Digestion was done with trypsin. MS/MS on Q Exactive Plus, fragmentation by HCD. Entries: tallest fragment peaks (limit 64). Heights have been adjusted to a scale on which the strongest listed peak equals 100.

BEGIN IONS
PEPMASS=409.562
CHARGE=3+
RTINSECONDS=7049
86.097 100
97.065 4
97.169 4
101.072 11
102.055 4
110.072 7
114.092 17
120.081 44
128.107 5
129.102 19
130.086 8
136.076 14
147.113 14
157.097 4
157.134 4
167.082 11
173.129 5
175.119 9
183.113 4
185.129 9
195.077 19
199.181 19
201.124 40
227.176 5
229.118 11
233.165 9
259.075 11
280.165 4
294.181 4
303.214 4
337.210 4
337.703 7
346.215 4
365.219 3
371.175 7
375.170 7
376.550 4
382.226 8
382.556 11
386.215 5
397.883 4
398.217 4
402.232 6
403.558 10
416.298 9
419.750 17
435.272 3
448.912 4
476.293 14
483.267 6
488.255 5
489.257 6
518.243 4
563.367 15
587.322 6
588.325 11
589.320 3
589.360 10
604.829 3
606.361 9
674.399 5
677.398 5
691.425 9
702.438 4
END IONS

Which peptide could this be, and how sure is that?
1. QM[Oxidation]IFQFIRK: 99%

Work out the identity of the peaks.
immonium L/I (86.10), immonium F (120.08), y1-H2O (129.10), y6++ (419.75), y4 (563.37), y7++ (476.29), y1 (147.11), a1 (101.07), b2-NH3 (259.08), prec-H2O+++ (403.56), y5 (691.43), y3 (416.30), y1-NH3 (130.09), y5-NH3++ (337.70), b3-H2O (371.18), y5-NH3 (674.40), b4-H2O (518.24), y2 (303.21), y5++ (346.22)

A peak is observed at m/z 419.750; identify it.
m/z 419.750 represents y6++, namely the last 6 residues (FQFIRK), charge 2+.

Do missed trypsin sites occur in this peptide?
1: after R8.

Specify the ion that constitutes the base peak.
You are looking at immonium L/I at m/z 86.097, which corresponds to the immonium ion of leucine or isoleucine.

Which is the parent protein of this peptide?
Dynamin (shi, P27619), residues 153 to 161 (other genes whose proteins hold it: 1).